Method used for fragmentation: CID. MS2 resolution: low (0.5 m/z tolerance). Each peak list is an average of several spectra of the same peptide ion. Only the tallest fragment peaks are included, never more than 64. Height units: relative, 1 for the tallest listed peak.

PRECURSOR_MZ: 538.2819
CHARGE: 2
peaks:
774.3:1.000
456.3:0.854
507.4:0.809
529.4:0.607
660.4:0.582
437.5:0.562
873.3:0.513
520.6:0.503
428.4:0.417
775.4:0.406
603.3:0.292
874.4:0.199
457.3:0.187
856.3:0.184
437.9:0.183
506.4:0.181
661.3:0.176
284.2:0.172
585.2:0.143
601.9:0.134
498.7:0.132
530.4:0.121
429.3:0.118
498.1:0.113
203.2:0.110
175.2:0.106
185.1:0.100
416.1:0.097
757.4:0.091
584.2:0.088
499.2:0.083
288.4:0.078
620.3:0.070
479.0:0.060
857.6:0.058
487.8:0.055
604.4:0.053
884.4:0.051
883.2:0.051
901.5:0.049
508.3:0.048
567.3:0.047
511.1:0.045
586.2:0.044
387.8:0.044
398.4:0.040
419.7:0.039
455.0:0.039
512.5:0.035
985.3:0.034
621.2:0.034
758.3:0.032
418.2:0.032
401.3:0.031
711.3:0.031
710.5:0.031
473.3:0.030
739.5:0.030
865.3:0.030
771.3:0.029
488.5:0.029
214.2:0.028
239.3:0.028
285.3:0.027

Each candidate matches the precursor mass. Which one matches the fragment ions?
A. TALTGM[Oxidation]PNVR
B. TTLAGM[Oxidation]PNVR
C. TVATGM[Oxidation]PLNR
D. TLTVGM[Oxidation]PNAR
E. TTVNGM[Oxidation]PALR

E, that is, TTVNGM[Oxidation]PALR.

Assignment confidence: very high
Fragment ions:
ion	m/z
y1	175.2
b2-H2O	185.1
b2	203.2
b3-H2O	284.2
y7^2	387.8
b4	416.1
y8^2	437.5
y4	456.3
y4 M+1	457.3
b5	473.3
y9^2	487.8
p-H2O^2	529.4
y5	603.3
y5 M+1	604.4
b6	620.3
b6 M+1	621.2
y6	660.4
y6 M+1	661.3
y7-NH3	757.4
y7-NH3 M+1	758.3
b8-NH3	771.3
y7	774.3
y7 M+1	775.4
y8	873.3
y8 M+1	874.4
b9-NH3	884.4
b9	901.5